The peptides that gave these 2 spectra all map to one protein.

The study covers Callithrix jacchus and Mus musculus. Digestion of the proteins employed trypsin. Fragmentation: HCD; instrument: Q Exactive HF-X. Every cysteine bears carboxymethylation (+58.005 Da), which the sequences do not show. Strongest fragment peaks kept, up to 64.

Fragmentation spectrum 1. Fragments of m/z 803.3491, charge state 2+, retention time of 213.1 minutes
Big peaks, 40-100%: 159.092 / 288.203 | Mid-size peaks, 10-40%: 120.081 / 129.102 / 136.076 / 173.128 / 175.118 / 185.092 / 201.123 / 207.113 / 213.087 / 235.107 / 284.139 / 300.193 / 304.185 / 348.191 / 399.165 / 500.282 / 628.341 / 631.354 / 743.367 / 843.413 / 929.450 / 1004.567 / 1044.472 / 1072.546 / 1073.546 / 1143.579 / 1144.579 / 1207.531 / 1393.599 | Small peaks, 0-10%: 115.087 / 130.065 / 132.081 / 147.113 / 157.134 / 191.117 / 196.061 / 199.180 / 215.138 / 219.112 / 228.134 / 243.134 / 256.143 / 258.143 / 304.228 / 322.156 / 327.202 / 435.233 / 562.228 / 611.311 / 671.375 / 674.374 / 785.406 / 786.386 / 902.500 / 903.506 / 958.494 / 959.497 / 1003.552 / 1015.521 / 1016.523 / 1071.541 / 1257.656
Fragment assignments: y1 = 175.118, y2 = 288.203, y4 = 500.282, y5 = 628.341, y6 = 743.367, y7 = 929.450, y8 = 1044.472, y9 = 1207.531, b2 = 213.087, b3 = 399.165, b4 = 562.228, y5-NH3 = 611.311, a2 = 185.092, int(PW-CO) = 256.143, int(PW) = 284.139, Y immonium = 136.076, W immonium = 159.092
Likeliest peptide: DPWYDWDQPDLR [very strong, 99%]

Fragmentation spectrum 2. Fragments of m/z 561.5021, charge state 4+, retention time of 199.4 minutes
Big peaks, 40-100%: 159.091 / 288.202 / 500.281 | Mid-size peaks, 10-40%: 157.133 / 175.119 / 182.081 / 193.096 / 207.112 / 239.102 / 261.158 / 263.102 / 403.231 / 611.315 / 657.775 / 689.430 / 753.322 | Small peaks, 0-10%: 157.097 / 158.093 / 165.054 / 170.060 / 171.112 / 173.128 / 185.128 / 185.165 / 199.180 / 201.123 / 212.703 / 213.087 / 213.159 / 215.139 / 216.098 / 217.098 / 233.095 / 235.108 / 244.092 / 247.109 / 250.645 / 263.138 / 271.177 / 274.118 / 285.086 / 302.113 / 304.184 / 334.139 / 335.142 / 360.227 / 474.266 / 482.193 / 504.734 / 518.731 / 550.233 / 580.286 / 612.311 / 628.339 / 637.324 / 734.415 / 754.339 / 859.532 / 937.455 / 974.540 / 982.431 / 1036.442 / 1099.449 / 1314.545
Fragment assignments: y1 = 175.119, y2 = 288.202, y3 = 403.231, y4 = 500.281, y4^2+ = 250.645, y5 = 628.339, b2 = 216.098, b4 = 482.193, b6 = 753.322, b8^2+ = 518.731, b10 = 1314.545, b10^2+ = 657.775, y1-NH3 = 158.093, y2-NH3 = 271.177, y5-NH3 = 611.315, b3-H2O = 335.142, int(DP) = 213.087, int(DQ) = 244.092, int(DW-CO) = 274.118, int(DW) = 302.113, W immonium = 159.091
Likeliest peptide: SQHERDPWYDWDQPDLR [very strong, 99%]

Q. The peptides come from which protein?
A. NADH dehydrogenase [ubiquinone] 1 beta subcomplex subunit 8, mitochondrial (NDUFB8, F7HY80, Callithrix jacchus).

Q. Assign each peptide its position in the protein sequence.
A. SQHERDPWYDWDQPDLR (82-98), DPWYDWDQPDLR (87-98).

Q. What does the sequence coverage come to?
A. 9% of the sequence (17 out of 186 residues).